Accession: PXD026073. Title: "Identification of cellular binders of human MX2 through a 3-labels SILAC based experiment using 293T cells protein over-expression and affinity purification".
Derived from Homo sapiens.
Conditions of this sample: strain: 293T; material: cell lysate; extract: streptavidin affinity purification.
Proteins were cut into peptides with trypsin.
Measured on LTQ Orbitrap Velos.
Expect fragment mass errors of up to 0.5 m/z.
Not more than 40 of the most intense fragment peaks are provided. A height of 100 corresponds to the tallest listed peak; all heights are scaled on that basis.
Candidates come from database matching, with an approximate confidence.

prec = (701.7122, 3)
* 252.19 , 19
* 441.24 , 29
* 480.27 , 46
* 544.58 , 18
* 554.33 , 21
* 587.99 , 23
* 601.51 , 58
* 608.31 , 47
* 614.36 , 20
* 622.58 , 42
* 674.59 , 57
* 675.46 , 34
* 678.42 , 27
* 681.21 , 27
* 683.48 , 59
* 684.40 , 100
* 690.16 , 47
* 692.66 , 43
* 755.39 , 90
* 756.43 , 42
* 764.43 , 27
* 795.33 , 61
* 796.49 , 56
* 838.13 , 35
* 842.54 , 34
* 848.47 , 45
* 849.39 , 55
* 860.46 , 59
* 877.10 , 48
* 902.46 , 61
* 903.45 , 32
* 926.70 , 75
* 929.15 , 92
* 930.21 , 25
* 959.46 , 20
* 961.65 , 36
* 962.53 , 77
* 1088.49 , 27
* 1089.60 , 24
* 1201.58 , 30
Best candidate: FVSSPQTIVELFFQEVAR(+6) [99%]
Chemical formula: C92[13C]6H149N23O28; Error: +0.2 ppm; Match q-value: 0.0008; Protein: Nuclear pore complex protein Nup160 (NUP160, Q12769); Organism: Homo sapiens; Measured neutral mass: 2102.115 Da; Stretches of unproven order: F1-V2, S3-I8, A17-R18
Assigned peaks: 252.19 -> y2, 480.27 -> y4, 608.31 -> y5, 755.39 -> y6, 902.46 -> y7, 622.58 -> y10^2, 929.15 -> y16^2, 860.46 -> b8, 959.46 -> b9, 1088.49 -> b10, 544.58 -> b10^2, 1201.58 -> b11, 601.51 -> b11^2, 877.10 -> b15^2, 926.70 -> b16^2, 756.43 -> y6+i, 903.45 -> y7+i, 1089.60 -> b10+i